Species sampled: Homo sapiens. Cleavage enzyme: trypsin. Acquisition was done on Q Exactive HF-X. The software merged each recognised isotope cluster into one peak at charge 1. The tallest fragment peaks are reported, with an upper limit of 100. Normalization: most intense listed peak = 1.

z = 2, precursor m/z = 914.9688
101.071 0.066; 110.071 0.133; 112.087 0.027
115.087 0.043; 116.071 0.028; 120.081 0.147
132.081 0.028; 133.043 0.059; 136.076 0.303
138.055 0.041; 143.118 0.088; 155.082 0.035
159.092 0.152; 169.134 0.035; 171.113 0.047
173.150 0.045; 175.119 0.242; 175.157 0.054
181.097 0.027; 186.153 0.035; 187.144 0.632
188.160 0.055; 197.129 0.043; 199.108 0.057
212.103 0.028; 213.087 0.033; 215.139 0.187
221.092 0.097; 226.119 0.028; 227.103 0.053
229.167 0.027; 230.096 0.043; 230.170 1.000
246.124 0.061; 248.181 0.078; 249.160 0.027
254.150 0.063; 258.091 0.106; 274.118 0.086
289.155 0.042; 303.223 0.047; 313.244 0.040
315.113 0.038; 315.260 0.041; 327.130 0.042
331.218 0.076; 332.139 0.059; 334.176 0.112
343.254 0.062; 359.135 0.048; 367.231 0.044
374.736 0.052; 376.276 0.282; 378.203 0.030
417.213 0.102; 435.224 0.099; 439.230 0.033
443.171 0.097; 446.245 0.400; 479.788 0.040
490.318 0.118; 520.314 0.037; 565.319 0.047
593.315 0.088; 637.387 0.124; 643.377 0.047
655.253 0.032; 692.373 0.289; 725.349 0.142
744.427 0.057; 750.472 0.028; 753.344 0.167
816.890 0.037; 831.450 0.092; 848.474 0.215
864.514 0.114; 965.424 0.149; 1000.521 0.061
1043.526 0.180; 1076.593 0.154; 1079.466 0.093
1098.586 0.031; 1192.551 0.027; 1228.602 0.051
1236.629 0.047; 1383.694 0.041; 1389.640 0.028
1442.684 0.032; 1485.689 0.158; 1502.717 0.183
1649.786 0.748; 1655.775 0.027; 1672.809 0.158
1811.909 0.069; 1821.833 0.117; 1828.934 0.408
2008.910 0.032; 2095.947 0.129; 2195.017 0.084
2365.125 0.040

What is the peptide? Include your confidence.
1) (tmt)-TDFC(cam)PDNLFNK(tmt) (0.99)

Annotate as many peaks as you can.
230.17 -> tag ion; 1828.93 -> parent; 446.25 -> b_2; 376.28 -> y_1; 753.34 -> b_4; 1076.59 -> y_7; 965.42 -> b_6; 120.08 -> imm(F); 725.35 -> a_4; 637.39 -> y_3; 490.32 -> y_2; 864.51 -> y_5; 1079.47 -> b_7; 593.32 -> b_3; 331.22 -> b_1; 133.04 -> imm(C(cam)); 1236.63 -> y_8; 565.32 -> a_3; 303.22 -> a_1; 1383.69 -> y_9; 750.47 -> y_4; 1192.55 -> b_8

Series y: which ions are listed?
y1, y2, y3, y4, y5, y7, y8 and y9.

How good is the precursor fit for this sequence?
Theory gives m/z 914.9688; the error is then 0.0 ppm.

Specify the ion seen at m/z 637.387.
The ion observed at m/z 637.387 is y_3. It represents the last 3 residues (FNK), charge 1+.